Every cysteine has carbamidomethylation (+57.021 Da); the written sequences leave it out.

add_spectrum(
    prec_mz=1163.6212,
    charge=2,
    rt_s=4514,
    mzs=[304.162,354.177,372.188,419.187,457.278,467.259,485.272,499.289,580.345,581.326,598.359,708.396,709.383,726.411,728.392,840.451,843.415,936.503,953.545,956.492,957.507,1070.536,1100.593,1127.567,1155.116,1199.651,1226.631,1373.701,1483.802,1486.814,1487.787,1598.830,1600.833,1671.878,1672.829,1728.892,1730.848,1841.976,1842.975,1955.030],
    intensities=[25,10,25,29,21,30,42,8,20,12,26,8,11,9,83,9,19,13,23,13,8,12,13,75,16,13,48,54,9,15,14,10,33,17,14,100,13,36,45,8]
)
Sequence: GVNTLIGANLFVGNLDPLVDER (99%)
Formula: C103H168N28O33; Calculated monoisotopic mass: 2325.2329 Da; Precursor error: -2.2 ppm; Bonds covered: 15 of 21; Neutral mass: 2325.228 Da
Peaks accounted for: y16 1728.892, y6 728.392, y10 1127.567, y12 1373.701, y11 1226.631, y17 isotope 1842.975, b5 485.272, y17 1841.976, y14 1600.833, b5-H2O 467.259, y3 419.187, b6 598.359, y2 304.162, b4 372.188, b10 953.545, a5 457.278, b6-H2O 580.345, y7 843.415, y15 1671.878, precursor-NH3^2+ 1155.116, y13 1486.814, b11 1100.593, b10-NH3 936.503, y8 956.492, y9 1070.536, b6-NH3 581.326, b8-NH3 709.383, b4-H2O 354.177, b16 1598.830, b8 726.411, b9 840.451, b15 1483.802, b8-H2O 708.396, y18 1955.030

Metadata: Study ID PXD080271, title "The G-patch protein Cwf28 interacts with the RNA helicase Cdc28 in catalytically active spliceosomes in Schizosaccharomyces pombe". Sample source (organism): Schizosaccharomyces pombe. Recorded for this sample: strain: h- cwf28-TAP::KanMX4; genotype: Cwf28 C-terminally TAP-tagged; material: tandem affinity purification eluate from cells; treatment: bait: Cwf28-TAP; medium: YE + 5S, 32 °C; extract: tandem affinity purification, tryptic digest. The peptides result from digestion with trypsin. Instrument: LTQ Orbitrap Elite (fragmentation by HCD).